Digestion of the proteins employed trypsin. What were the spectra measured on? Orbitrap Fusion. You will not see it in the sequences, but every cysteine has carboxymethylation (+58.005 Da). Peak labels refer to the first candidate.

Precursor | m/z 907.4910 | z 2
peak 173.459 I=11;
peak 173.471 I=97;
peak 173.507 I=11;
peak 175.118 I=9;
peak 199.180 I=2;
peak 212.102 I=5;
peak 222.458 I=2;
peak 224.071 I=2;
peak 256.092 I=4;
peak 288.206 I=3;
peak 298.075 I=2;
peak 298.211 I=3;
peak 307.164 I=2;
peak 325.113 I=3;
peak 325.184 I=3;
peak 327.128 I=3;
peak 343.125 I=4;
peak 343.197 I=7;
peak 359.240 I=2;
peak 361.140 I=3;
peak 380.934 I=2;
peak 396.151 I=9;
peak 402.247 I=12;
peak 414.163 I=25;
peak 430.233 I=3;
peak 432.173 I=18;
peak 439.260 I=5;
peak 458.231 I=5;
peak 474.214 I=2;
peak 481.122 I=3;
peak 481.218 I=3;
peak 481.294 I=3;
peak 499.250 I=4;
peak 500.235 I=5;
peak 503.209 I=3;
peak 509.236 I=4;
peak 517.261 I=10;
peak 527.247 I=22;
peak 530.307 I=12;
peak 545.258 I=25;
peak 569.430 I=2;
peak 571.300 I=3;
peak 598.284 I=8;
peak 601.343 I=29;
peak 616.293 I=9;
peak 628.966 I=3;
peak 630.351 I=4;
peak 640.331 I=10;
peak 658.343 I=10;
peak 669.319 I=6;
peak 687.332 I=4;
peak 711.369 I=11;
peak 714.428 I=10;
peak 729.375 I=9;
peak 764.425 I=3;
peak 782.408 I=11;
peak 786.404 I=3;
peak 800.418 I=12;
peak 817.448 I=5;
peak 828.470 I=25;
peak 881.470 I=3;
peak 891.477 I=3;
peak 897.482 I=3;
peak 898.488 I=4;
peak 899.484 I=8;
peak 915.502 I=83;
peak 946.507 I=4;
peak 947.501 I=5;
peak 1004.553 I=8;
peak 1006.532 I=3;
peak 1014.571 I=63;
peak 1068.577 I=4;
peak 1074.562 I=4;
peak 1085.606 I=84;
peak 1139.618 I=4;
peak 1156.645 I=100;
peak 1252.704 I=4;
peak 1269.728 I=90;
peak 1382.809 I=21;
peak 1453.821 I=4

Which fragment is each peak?
  175.118 y1
  288.206 y2
  402.247 y3
  530.307 y4
  601.343 y5
  714.428 y6
  828.470 y7
  915.502 y8
  1014.571 y9
  1085.606 y10
  1156.645 y11
  1269.728 y12
  1382.809 y13
  361.140 b4
  432.173 b5
  545.258 b6
  658.343 b7
  729.375 b8
  800.418 b9
  899.484 b10
  1068.577 y10-NH3
  1139.618 y11-NH3
  1252.704 y12-NH3
  343.125 b4-H2O
  414.163 b5-H2O
  527.247 b6-H2O
  640.331 b7-H2O
  711.369 b8-H2O
  782.408 b9-H2O
  881.470 b10-H2O
  517.261 a6
  630.351 a7
  898.488 precursor-H2O 2+
  298.211 int AIL
  343.197 int GTAI

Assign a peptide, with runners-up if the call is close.
SDGTAILAAVSNIAQNIR (prob. 99%)
Probably co-isolated: DAVHVLQQLPLLDAMQESSQGVLAR [z=3] - y3 359.240, y8 817.448, b9 1004.553, y10 1074.562